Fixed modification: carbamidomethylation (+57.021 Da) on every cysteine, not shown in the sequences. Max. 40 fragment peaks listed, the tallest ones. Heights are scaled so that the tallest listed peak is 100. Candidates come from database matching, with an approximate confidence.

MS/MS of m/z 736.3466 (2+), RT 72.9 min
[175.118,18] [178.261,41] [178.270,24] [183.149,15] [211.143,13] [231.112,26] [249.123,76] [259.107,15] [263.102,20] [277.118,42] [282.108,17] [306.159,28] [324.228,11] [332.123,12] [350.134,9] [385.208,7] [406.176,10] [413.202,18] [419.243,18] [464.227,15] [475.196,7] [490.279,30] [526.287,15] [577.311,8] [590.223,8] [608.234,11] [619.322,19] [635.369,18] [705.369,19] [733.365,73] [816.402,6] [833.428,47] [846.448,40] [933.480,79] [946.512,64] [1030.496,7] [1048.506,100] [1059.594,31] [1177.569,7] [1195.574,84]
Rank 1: EFFDSLNEAIMR
Assignment confidence: near certain
Theoretical neutral mass: 1470.6813 Da | Mass error: -1.8 ppm | Matched intensity: 63% | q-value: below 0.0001 | Protein match: Amino acid transporter (SLC1A3, A0A2I3MPL7) | Neutral mass: 1470.679 Da | Order not fixed by the main ion series: E1-F2
What each peak is: 175.12 (y1), 249.12 (a2), 259.11 (b2-H2O), 263.10 (int FD), 277.12 (b2), 306.16 (y2), 332.12 (int FDS-H2O), 350.13 (int FDS), 406.18 (b3-H2O), 419.24 (y3), 490.28 (y4), 608.23 (b5-H2O), 619.32 (y5), 733.37 (y6), 846.45 (y7), 933.48 (y8), 1030.50 (y9-H2O), 1048.51 (y9), 1177.57 (y10-H2O), 1195.57 (y10)
Probably co-isolated: DSPLLLQQISAMR (2+, m/z 736.40): 413.20 (b4), 464.23 (y4), 526.29 (b5), 577.31 (y5), 705.37 (y6), 833.43 (y7), 946.51 (y8), 1059.59 (y9)

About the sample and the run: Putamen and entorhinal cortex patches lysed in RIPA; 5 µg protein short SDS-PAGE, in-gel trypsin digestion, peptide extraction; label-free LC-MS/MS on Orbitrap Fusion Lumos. Experimental condition: organism: Papio (baboon). Digestion protease: trypsin. Recorded with HCD fragmentation (instrument: Orbitrap Fusion Lumos).